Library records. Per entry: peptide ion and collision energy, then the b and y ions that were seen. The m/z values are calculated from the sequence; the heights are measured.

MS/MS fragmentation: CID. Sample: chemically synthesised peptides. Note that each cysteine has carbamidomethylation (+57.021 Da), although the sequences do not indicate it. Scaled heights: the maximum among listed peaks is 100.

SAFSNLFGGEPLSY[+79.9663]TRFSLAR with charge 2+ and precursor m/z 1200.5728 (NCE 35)
359.24 1 y(3)
446.27 6 y(4)
507.22 2 b(5)
593.34 11 y(5)
620.30 6 b(6)
647.32 4 y(10)²⁺
695.85 20 y(11)²⁺
749.44 9 y(6)
760.37 1 y(12)²⁺
767.37 3 b(7)
788.88 4 y(13)²⁺
817.39 22 y(14)²⁺
824.39 2 b(8)
850.49 11 y(7)
881.42 3 b(9)
890.92 12 y(15)²⁺
947.47 10 y(16)²⁺
977.94 3 b(17)²⁺
1004.49 11 y(17)²⁺
1010.46 11 b(10)
1021.46 1 b(18)²⁺
1048.00 24 y(18)²⁺
1078.00 2 b(19)²⁺
1093.52 14 y(8)
1107.51 8 b(11)
1113.52 12 b(20)²⁺
1121.54 35 y(19)²⁺
1180.55 15 y(9)
1220.59 2 b(12)
1293.64 20 y(10)
1307.63 2 b(13)
1390.69 100 y(11)
1519.73 5 y(12)
1576.75 7 y(13)
1633.77 21 y(14)
1651.70 1 b(15)
1780.84 9 y(15)
1807.81 2 b(16)
1893.93 2 y(16)
1954.87 2 b(17)

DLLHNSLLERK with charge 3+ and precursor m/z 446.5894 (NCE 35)
152.11 2 y(2)²⁺
229.12 21 b(2)
273.17 6 y(4)²⁺
297.16 2 b(5)²⁺
303.21 7 y(2)
329.72 1 y(5)²⁺
340.67 3 b(6)²⁺
342.20 3 b(3)
373.23 2 y(6)²⁺
397.21 5 b(7)²⁺
430.25 13 y(7)²⁺
432.26 18 y(3)
479.26 2 b(4)
498.78 43 y(8)²⁺
518.28 3 b(9)²⁺
545.34 33 y(4)
555.32 100 y(9)²⁺
593.30 1 b(5)
596.33 6 b(10)²⁺
611.87 1 y(10)²⁺
658.42 2 y(5)
680.34 10 b(6)
745.46 1 y(6)
793.42 6 b(7)
859.50 4 y(7)
1035.55 1 b(9)

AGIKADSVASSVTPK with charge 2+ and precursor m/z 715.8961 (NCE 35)
242.15 4 b(3)
244.17 17 y(2)
345.21 12 y(3)
370.24 6 b(4)
441.28 18 b(5)
444.28 2 y(4)
531.31 8 y(5)
556.31 21 b(6)
594.32 6 b(13)²⁺
595.32 73 y(12)²⁺
618.35 18 y(6)
642.84 3 b(14)²⁺
643.34 9 b(7)
651.87 16 y(13)²⁺
680.38 10 y(14)²⁺
689.38 34 y(7)
742.41 14 b(8)
788.45 15 y(8)
813.45 10 b(9)
875.48 44 y(9)
900.48 7 b(10)
987.51 4 b(11)
990.51 70 y(10)
1061.55 100 y(11)
1086.58 14 b(12)
1187.63 38 b(13)
1189.64 12 y(12)
1284.68 3 b(14)
1302.73 2 y(13)

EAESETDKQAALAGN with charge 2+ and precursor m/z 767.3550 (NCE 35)
261.12 7 y(3)
330.13 1 b(3)
374.20 8 y(4)
445.24 5 y(5)
509.72 2 b(9)²⁺
516.28 3 y(6)
545.24 2 b(10)²⁺
546.20 5 b(5)
580.76 19 b(11)²⁺
637.30 75 b(12)²⁺
644.34 6 y(7)
647.25 3 b(6)
667.32 2 y(13)²⁺
672.82 100 b(13)²⁺
701.33 38 b(14)²⁺
702.83 2 y(14)²⁺
887.46 3 y(9)
890.37 5 b(8)
988.51 5 y(10)
1018.43 8 b(9)
1089.47 18 b(10)
1117.55 1 y(11)
1160.51 36 b(11)
1204.58 2 y(12)
1273.59 32 b(12)
1344.63 1 b(13)

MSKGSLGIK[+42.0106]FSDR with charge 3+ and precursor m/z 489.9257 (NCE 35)
175.12 3 y(1)
219.08 1 b(2)
262.63 6 y(4)²⁺
290.15 6 y(2)
347.17 39 b(3)
377.18 24 y(3)
387.71 17 b(8)²⁺
404.20 16 b(4)
432.73 12 y(7)²⁺
472.77 80 b(9)²⁺
524.25 100 y(4)
532.79 5 y(9)²⁺
546.30 12 b(10)²⁺
561.30 1 y(10)²⁺
589.82 8 b(11)²⁺
604.31 11 b(6)
625.35 6 y(11)²⁺
647.33 6 b(12)²⁺
661.33 18 b(7)
668.86 25 y(12)²⁺
694.35 36 y(5)
774.42 17 b(8)
944.52 4 b(9)

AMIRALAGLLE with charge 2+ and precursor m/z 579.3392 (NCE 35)
261.14 36 y(2)
374.23 2 y(3)
431.25 18 y(4)
449.27 41 b(9)²⁺
472.27 4 b(4)
478.30 3 y(9)²⁺
502.29 18 y(5)
505.81 90 b(10)²⁺
543.31 3 b(5)
543.82 3 y(10)²⁺
615.37 2 y(6)
656.39 25 b(6)
686.41 3 y(7)
727.43 43 b(7)
784.45 9 b(8)
842.51 3 y(8)
897.53 100 b(9)
955.59 3 y(9)
1010.62 22 b(10)

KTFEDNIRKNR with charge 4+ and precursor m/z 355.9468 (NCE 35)
175.12 5 y(1)
230.15 11 b(2)
253.63 5 b(4)²⁺
267.50 100 y(6)³⁺
287.18 25 y(4)²⁺
289.16 5 y(2)
305.84 57 y(7)³⁺
335.51 5 b(8)³⁺
343.72 48 y(5)²⁺
348.86 5 y(8)³⁺
377.22 11 b(3)
378.21 7 b(9)³⁺
397.88 25 y(9)³⁺
400.75 61 y(6)²⁺
417.26 2 y(3)
431.56 70 y(10)³⁺
458.26 68 y(7)²⁺
506.26 11 b(4)
522.78 32 y(8)²⁺
596.32 7 y(9)²⁺
621.29 9 b(5)

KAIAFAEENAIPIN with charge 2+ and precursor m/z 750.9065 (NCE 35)
343.20 38 y(3)
456.28 1 y(4)
523.27 1 b(10)²⁺
531.33 1 b(5)
579.81 2 b(11)²⁺
602.37 1 b(6)
628.34 5 b(12)²⁺
684.88 5 b(13)²⁺
1045.53 3 b(10)
1158.62 100 b(11)

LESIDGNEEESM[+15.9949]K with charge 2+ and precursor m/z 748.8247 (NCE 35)
243.13 14 b(2)
294.15 4 y(2)
330.17 10 b(3)
381.18 19 y(3)
443.25 5 b(4)
470.19 3 y(8)²⁺
510.22 14 y(4)
527.70 6 y(9)²⁺
558.28 23 b(5)
584.25 4 y(10)²⁺
615.30 2 b(6)
627.76 37 y(11)²⁺
639.27 17 y(5)
692.28 4 y(12)²⁺
729.34 2 b(7)
768.31 14 y(6)
858.38 4 b(8)
882.35 14 y(7)
939.37 71 y(8)
987.43 4 b(9)
1054.40 100 y(9)
1116.47 7 b(10)
1167.48 15 y(10)
1203.50 2 b(11)
1254.52 55 y(11)
1350.54 6 b(12)

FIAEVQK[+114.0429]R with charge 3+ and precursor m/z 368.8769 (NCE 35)
175.12 2 y(1)
261.16 18 b(2)
322.70 8 y(4)²⁺
332.20 1 b(3)
387.22 1 y(5)²⁺
417.26 5 y(2)
422.74 100 y(6)²⁺
461.24 3 b(4)
479.28 4 y(7)²⁺
545.32 4 y(3)
560.31 1 b(5)
644.38 3 y(4)
773.43 9 y(5)

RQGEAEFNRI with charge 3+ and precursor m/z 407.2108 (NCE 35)
132.10 3 y(1)
201.63 1 y(3)²⁺
236.12 4 b(4)²⁺
271.64 18 b(5)²⁺
275.16 65 y(4)²⁺
285.17 5 b(2)
288.20 4 y(2)
336.16 98 b(6)²⁺
339.68 17 y(5)²⁺
342.19 4 b(3)
375.20 22 y(6)²⁺
402.25 45 y(3)
466.71 5 b(8)²⁺
471.23 34 b(4)
532.26 1 y(9)²⁺
542.27 29 b(5)
544.77 16 b(9)²⁺
549.31 100 y(4)
671.31 26 b(6)
678.36 11 y(5)
749.39 2 y(6)

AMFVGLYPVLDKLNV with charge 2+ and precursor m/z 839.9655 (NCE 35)
350.15 6 b(3)
449.22 6 b(4)
473.31 5 y(4)
506.24 3 b(5)
588.34 10 y(5)
619.33 21 b(6)
665.39 6 y(12)²⁺
667.86 3 b(12)²⁺
701.42 12 y(6)
724.40 5 b(13)²⁺
738.93 8 y(13)²⁺
781.43 42 b(14)²⁺
782.39 83 b(7)
800.49 3 y(7)
804.45 2 y(14)²⁺
879.44 5 b(8)
897.54 100 y(8)
978.51 7 b(9)
1060.60 45 y(9)
1091.60 6 b(10)
1173.69 7 y(10)
1206.62 4 b(11)
1230.71 25 y(11)
1329.78 3 y(12)
1334.72 3 b(12)
1447.80 14 b(13)

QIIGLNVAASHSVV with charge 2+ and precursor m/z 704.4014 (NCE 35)
242.15 4 b(2)
355.23 4 b(3)
441.25 4 y(4)
525.34 12 b(5)
528.28 12 y(5)
552.81 12 b(11)²⁺
583.83 12 y(12)²⁺
596.33 24 b(12)²⁺
599.31 16 y(6)
639.38 4 b(6)
645.86 100 b(13)²⁺
670.35 24 y(7)
738.45 8 b(7)
769.42 8 y(8)
809.49 8 b(8)
880.53 4 b(9)
883.46 28 y(9)
1053.57 28 y(11)
1166.65 24 y(12)
1191.65 16 b(12)

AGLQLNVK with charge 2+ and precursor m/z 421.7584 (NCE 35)
129.07 4 b(2)
147.11 8 y(1)
242.15 35 b(3)
246.18 10 y(2)
301.19 4 y(5)²⁺
357.73 97 y(6)²⁺
360.22 29 y(3)
370.21 22 b(4)
386.24 15 y(7)²⁺
473.31 76 y(4)
483.29 14 b(5)
597.34 6 b(6)
601.37 100 y(5)
696.40 13 b(7)
714.45 15 y(6)
771.47 12 y(7)